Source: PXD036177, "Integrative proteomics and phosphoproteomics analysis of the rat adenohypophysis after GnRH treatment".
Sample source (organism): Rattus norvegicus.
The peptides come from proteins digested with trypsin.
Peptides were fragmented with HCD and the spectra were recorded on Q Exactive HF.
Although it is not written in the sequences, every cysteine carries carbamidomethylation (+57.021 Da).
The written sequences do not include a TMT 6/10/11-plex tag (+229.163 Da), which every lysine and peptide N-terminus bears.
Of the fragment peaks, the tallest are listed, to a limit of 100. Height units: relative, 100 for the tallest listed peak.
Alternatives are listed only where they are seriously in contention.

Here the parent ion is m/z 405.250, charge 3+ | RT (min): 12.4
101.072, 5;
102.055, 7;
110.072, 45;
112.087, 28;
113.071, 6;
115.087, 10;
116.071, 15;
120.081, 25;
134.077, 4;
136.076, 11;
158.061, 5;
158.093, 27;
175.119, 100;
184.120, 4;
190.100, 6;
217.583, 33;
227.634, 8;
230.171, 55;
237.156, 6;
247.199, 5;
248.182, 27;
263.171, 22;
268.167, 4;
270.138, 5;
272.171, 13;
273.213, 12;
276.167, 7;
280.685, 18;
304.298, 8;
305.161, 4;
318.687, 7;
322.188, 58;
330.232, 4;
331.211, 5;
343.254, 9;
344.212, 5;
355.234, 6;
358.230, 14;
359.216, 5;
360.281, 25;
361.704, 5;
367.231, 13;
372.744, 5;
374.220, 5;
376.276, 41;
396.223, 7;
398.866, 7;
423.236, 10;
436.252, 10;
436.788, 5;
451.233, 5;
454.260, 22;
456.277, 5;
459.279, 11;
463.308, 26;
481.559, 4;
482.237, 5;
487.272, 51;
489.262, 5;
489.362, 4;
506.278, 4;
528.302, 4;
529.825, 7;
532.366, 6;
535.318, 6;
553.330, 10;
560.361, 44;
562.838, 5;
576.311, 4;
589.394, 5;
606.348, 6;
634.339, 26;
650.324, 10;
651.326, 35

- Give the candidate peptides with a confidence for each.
  HSVTPSK
Match probability: 0.99
Also possible: n/a

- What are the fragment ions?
  110.072,imm(H)
184.120,b1^2
227.634,b2^2
230.171,intact tag
268.167,b3-18^2
272.171,y3-17^2
280.685,y3^2
318.687,b4-18^2
331.211,y4^2
367.231,b1
376.276,y1
436.252,b2-18
454.260,b2
463.308,y2
535.318,b3-18
553.330,b3
560.361,y3

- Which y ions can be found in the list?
  y1, y2, y3 and y4.

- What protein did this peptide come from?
  Calsyntenin-3 (Clstn3, Q8R553), residues 382 to 388.

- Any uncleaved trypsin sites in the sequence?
  None.

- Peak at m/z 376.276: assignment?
  m/z 376.276 is assigned as y1, that is, the last residue (K), charge 1+.